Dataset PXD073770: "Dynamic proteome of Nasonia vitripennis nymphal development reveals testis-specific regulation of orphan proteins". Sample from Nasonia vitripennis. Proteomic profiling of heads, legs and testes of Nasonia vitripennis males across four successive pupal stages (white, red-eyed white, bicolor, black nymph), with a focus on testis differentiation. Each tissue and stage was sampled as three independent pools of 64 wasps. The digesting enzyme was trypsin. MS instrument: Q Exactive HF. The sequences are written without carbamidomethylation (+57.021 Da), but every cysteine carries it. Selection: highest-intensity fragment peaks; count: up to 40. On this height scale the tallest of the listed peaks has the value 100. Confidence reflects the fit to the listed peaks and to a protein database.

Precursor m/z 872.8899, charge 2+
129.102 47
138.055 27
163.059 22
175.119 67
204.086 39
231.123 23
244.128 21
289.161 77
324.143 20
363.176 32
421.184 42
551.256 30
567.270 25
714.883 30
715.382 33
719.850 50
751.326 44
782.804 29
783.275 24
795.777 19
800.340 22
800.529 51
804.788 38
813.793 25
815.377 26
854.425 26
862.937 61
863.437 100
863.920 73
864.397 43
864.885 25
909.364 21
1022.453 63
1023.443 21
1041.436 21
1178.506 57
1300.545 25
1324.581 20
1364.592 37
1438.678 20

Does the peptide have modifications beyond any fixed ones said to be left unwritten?
No, none to report.

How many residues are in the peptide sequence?
Residues: 13.

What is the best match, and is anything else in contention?
DKHWHEACFLCNK
Certainty: very strong

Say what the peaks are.
  129.102 y1-H2O
  244.128 b2
  363.176 b3-H2O
  421.184 y3
  567.270 b4
  751.326 y11++
  815.377 y12++
  1023.443 y8-H2O
  1041.436 y8
  1178.506 y9
  1324.581 b10
  1364.592 y10